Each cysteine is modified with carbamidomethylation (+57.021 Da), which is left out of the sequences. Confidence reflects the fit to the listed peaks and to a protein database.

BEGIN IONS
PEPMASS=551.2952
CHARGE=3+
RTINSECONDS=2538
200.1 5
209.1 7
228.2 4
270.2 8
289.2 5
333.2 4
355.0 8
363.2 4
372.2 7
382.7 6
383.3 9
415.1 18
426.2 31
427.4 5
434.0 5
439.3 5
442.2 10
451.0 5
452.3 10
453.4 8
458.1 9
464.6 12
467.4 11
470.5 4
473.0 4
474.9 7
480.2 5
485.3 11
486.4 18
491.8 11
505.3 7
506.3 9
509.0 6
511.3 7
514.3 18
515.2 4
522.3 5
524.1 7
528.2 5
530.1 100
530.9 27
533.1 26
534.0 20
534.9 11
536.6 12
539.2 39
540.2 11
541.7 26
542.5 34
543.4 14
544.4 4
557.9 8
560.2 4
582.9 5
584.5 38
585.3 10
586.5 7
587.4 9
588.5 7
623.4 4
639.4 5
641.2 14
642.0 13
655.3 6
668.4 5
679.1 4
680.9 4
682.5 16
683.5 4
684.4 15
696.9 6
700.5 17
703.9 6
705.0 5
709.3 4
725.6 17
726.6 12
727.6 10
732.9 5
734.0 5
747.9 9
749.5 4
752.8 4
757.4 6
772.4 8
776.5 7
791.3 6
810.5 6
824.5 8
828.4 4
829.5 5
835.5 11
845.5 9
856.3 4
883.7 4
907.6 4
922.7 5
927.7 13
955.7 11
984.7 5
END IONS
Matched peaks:
m/z 289.2: y3
m/z 426.2: y4
m/z 539.2: y5
m/z 725.6: y6
m/z 824.5: y7
m/z 486.4: y8^2
m/z 584.5: y10^2
m/z 641.2: y11^2
m/z 372.2: b4
m/z 485.3: b5
m/z 828.4: b8
m/z 415.1: b8^2
m/z 927.7: b9
m/z 464.6: b9^2
m/z 682.5: b12^2
m/z 467.4: b5-18
m/z 427.4: y4 13C
m/z 540.2: y5 13C
Top candidate: AGDKLPVM[Oxidation]VWIHGGR (0.98)
Error: -1.6 ppm; Explained intensity: 27%; Backbone bonds with an ion: 8 of 14; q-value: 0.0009; Measured neutral mass: 1650.864 Da; Residues whose order the peaks leave open: A1-K4, P6-V7, G13-R15

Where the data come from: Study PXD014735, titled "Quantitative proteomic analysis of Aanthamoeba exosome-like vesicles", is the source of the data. Sampled organism(s): Acanthamoeba castellanii. Experimental condition: strain: ATCC 30010; material: extracellular vesicles from culture supernatant; medium: PYG medium (proteose peptone yeast extract glucose); extract: exosome-like vesicle protein, trypsin digest, desalted. Proteolysis was carried out with trypsin. The instrument was LTQ Orbitrap, and the fragmentation method was CID. Fragment masses are of low resolution, good to about 0.5 m/z.